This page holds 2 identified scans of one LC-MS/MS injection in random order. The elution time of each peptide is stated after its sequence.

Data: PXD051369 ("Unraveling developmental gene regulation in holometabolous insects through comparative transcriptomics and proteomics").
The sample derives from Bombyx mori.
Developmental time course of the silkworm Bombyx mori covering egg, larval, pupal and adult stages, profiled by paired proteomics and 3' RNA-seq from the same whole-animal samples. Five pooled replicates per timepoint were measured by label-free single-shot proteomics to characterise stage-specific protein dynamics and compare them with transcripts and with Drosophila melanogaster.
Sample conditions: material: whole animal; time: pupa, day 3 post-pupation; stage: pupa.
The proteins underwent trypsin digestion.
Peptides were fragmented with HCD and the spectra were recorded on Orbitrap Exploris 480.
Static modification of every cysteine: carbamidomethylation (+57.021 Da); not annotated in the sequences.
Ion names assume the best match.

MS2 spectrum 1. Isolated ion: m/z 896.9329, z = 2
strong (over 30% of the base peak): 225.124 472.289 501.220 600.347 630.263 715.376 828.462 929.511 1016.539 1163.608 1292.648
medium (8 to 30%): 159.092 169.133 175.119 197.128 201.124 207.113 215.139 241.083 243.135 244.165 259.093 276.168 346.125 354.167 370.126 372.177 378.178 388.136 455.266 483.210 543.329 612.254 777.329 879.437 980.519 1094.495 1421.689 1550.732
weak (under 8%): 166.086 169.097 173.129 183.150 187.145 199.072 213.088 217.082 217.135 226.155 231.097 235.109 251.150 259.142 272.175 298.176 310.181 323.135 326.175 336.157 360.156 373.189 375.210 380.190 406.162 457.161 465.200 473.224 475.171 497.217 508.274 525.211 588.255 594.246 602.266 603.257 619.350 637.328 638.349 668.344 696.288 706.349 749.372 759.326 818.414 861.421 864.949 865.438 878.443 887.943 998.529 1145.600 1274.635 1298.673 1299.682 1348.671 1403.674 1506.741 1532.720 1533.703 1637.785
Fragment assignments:
mz,ion
175.119,y1
276.168,y2
472.289,y4
543.329,y5
600.347,y6
715.376,y7
828.462,y8
929.511,y9
1016.539,y10
1163.608,y11
1292.648,y12
1421.689,y13
1550.732,y14
1637.785,y15
243.135,b2
372.177,b3
501.220,b4
630.263,b5
777.329,b6
259.142,y2-NH3
455.266,y4-NH3
998.529,y10-H2O
1145.600,y11-H2O
1274.635,y12-H2O
1403.674,y13-H2O
1532.720,y14-H2O
1533.703,y14-NH3
225.124,b2-H2O
354.167,b3-H2O
483.210,b4-H2O
612.254,b5-H2O
759.326,b6-H2O
215.139,a2
473.224,a4
602.266,a5
169.097,int AP
169.133,int PV-CO
173.129,int VT-CO
197.128,int PV
199.072,int SE-H2O
201.124,int VT
207.113,int FS-CO
217.082,int SE
231.097,int EE-CO
235.109,int FS
241.083,int EE-H2O
259.093,int EE
298.176,int PVT
336.157,int FST
346.125,int SEE
370.126,int EEE-H2O
388.136,int EEE
406.162,int EEF
465.200,int EFST
475.171,int SEEE
Sequence: [Acetyl]-LSEEEFSTLDGAPVTR [fairly confident, 85%]; none of these [doubtful, 15%]
Elution time: 90.4 minutes

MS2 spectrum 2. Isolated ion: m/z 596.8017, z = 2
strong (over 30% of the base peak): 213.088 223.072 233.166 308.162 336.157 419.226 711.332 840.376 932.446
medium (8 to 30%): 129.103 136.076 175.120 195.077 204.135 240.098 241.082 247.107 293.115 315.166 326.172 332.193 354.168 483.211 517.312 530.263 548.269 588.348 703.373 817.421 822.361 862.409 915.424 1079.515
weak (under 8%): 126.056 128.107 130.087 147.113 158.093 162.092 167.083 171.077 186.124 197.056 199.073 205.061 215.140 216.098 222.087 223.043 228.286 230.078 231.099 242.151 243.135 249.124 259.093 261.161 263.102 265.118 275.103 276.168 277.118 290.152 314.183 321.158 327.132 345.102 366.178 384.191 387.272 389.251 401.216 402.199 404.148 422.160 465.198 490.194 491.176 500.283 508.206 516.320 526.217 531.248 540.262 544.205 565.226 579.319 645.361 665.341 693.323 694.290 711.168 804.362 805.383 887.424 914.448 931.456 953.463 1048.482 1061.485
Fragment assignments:
mz,ion
175.120,y1
276.168,y2
389.251,y3
517.312,y4
588.348,y5
703.373,y6
817.421,y7
932.446,y8
1079.515,y9
540.262,y9++
261.161,b2
804.362,b7
158.093,y1-NH3
500.283,y4-NH3
915.424,y8-NH3
233.166,a2
Sequence: IFN[Deamidated]NDAQITR [confident, 99%]
Elution time: 55.6 minutes